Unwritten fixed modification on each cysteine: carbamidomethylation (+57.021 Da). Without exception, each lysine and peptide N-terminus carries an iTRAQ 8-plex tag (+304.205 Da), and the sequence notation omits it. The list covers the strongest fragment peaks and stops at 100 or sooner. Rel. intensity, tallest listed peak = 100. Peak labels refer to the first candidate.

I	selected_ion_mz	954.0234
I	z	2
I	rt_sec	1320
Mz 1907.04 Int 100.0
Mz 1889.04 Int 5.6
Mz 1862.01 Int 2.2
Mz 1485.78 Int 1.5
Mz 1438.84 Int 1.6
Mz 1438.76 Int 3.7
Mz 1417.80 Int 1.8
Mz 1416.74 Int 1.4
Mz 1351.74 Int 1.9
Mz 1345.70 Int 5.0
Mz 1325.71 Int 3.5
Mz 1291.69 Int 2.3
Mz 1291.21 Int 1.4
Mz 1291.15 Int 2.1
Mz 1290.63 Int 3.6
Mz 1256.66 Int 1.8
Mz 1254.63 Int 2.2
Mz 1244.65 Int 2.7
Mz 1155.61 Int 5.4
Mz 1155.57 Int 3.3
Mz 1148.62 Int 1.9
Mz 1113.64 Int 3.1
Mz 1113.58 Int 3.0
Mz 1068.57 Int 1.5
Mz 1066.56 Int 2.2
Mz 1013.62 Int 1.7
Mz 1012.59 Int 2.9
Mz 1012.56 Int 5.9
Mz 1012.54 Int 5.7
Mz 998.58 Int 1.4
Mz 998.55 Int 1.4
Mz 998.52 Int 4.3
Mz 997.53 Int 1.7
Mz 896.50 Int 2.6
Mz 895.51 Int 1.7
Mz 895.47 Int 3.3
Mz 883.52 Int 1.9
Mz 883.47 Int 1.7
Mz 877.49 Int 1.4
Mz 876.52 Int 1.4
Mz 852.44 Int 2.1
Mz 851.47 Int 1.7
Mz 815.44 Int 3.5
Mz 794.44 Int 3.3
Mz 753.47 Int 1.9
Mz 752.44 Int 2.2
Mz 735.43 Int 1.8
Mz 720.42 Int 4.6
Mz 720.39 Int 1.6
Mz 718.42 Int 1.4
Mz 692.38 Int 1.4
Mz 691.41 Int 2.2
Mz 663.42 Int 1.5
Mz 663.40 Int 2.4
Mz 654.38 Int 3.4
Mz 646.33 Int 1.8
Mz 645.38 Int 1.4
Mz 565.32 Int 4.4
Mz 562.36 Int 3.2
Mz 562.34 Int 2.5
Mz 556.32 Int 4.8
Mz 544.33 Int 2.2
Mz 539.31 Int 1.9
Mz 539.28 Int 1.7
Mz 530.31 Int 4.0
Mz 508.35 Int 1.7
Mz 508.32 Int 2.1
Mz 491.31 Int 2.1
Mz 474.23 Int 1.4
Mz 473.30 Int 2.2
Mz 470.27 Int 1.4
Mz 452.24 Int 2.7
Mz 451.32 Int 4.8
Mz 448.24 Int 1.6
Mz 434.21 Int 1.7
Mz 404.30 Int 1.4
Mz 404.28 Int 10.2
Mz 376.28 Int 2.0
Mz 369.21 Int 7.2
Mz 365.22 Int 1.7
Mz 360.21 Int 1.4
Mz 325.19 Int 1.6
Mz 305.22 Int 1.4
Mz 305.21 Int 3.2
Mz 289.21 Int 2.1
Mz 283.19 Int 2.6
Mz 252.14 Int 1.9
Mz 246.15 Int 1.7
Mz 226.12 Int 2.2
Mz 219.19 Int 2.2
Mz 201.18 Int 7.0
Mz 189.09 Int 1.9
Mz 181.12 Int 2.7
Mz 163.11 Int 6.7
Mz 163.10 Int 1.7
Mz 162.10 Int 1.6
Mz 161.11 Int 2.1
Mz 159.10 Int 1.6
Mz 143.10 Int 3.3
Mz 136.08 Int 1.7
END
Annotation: {"immonium Y": 136.08, "b(1)": 404.28, "b(2)-H2O": 473.30, "b(2)": 491.31, "y(5)-NH3": 539.28, "b(3)-H2O": 544.33, "y(5)": 556.32, "b(3)": 562.36, "b(4)-H2O": 645.38, "b(4)": 663.40, "y(7)-NH3": 735.43, "y(7)": 752.44, "b(5)": 794.44, "b(6)-H2O": 877.49, "b(6)": 895.47, "y(9)": 1012.56, "b(8)": 1155.61, "y(11)": 1244.65, "y(12)": 1345.70, "b(10)": 1351.74, "y(13)": 1416.74, "y(14)-H2O": 1485.78, "p": 1907.04}
Possible identities:
1. VSATMTPYPVPQVGR (confidence 99%)
Mods: only the fixed ones
Elemental formula: C78[13C]7H139N22[15N]O24S
Calculated mass: 1906.0289 Da
Mass error: +1.7 ppm
Matched intensity: 46%
Cleavages seen: 8 of 14
Protein's organism: Arachis hypogaea

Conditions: Species: Arachis hypogaea. Digested with trypsin. MS/MS acquired on TripleTOF 5600.